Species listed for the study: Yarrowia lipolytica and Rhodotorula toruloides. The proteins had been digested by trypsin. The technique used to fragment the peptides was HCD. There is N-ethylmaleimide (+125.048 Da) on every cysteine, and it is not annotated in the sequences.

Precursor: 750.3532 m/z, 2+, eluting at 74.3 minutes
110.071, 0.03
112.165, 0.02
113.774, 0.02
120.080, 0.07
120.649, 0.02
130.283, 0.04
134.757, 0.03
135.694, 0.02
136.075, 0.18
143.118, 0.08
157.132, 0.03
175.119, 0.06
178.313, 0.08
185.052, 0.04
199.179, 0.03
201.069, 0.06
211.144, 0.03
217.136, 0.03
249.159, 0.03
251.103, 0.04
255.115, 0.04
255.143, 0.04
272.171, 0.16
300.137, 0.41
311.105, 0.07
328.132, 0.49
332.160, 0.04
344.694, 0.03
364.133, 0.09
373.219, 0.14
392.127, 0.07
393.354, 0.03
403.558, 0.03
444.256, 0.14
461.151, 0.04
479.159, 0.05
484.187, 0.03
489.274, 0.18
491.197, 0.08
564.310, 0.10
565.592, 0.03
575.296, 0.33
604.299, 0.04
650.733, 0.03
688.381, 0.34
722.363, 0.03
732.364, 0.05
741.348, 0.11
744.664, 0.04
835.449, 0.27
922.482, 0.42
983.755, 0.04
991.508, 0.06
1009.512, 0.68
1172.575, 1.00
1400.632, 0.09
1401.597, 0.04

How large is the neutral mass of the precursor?
The m/z less the proton mass (1.00728), all multiplied by 2, is 1498.692 Da.

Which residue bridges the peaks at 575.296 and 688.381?
It works out to 113.085, which fits leucine or isoleucine (L/I) (residue mass 113.084).

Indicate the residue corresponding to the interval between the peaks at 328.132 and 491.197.
For a gap of 163.065, the match is tyrosine (Y), with residue mass 163.063.

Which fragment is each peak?
y10 1172.575
y9 1009.512
b2 328.132
y8 922.482
a2 300.137
y6 688.381
y5 575.296
y7 835.449
imm(Y) 136.075
y2 272.171
y3 373.219
y4 444.256
precursor-H2O++ 741.348
int. CY-CO 364.133
y11 1400.632
b3 491.197
int. CY 392.127
imm(F) 120.080
y1 175.119
y9-H2O 991.508
int. CYS 479.159
int. YS 251.103
int. CYS-H2O 461.151
y2-NH3 255.143
y6++ 344.694

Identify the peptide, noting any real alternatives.
VCYSSFLMATPR
Assignment confidence: near certain
Next best: none in contention

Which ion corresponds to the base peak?
The signal at m/z 1172.575 is annotated y10: the last 10 residues (YSSFLMATPR), charge 1+.

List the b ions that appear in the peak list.
b2 and b3.